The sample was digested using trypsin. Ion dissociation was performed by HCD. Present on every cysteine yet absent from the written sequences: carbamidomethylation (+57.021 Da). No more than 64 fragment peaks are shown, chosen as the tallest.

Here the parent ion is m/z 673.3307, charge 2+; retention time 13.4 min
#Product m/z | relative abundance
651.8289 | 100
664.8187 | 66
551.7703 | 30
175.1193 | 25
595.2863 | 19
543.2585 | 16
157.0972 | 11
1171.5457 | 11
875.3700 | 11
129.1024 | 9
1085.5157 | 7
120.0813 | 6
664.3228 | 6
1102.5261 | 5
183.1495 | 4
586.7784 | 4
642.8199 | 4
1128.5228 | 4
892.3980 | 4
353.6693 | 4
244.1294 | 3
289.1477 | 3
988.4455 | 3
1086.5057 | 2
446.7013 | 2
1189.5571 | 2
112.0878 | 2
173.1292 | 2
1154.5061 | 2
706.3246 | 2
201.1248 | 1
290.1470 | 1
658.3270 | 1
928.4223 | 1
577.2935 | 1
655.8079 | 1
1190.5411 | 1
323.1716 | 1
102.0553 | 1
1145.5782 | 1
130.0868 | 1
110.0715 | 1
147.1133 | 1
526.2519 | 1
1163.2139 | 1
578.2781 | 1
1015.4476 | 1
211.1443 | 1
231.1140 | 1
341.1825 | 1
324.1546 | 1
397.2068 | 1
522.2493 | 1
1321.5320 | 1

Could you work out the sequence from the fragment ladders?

In neutral form, the 2+ precursor at m/z 673.3307 has a mass of 1344.647 Da.

y series, C-terminal end first, starting from the mass of water plus a proton (19.018):
y1 175.1193: +156.1015 = R
y2 290.1470: +115.0277 = D
y4 577.2935: +287.1465 = a gap, perhaps M + R, or T + W
y5 706.3246: +129.0311 = E
y ion 892.3980: +186.0734 = a gap, perhaps W, or A + D, or E + G
y ion 1102.5261: +210.1281 = a gap, perhaps L/I + P
y ion 1189.5571: +87.0310 = S
Last y ion to MH+: 156.10 = a gap, perhaps R, or G + V

Reading the b ions from the N-terminus, with a proton (1.007) as the start:
b ion 157.0972: +156.0899 = a gap, perhaps R, or G + V
b ion 244.1294: +87.0322 = S
b ion 341.1825: +97.0531 = P
b ion 1171.5457: +830.3632 = unidentified residues
From the final b ion to the whole peptide (MH+ minus water): 156.10 = R

Between the cleavages of b 341.1825 and y 892.3980, by the precursor mass: 113.08 = L/I

From these steps alone: <156.0899>SPL<186.0734>E<287.1465>DR. Each L may be isoleucine.

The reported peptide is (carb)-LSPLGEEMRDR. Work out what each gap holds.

Gap 156.0899 -> (carb)-L (156.090)
Gap 186.0734 -> GE (186.064)
Gap 287.1465 -> MR (287.142)
Its calculated mass is 1344.646 Da, and the precursor gives 1344.647.

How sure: near certain, 99%
Ion assignments:
- precursor-17^2, 664.8187
- y9^2, 551.7703
- y1, 175.1193
- y10^2, 595.2863
- y9-17^2, 543.2585
- b1, 157.0972
- b10, 1171.5457
- y7-17, 875.3700
- a1, 129.1024
- y9-17, 1085.5157
- precursor-18^2, 664.3228
- y9, 1102.5261
- int(PL-28), 183.1495
- y10-17^2, 586.7784
- y7, 892.3980
- y5^2, 353.6693
- b2, 244.1294
- y8-17, 988.4455
- y7^2, 446.7013
- y10, 1189.5571
- immonium R-17, 112.0878
- b10-17, 1154.5061
- y5, 706.3246
- y2, 290.1470
- y4, 577.2935
- b3-18, 323.1716
- immonium E, 102.0553
- int(PLGEE), 526.2519
- int(PL), 211.1443
- b3, 341.1825
- int(PLGE), 397.2068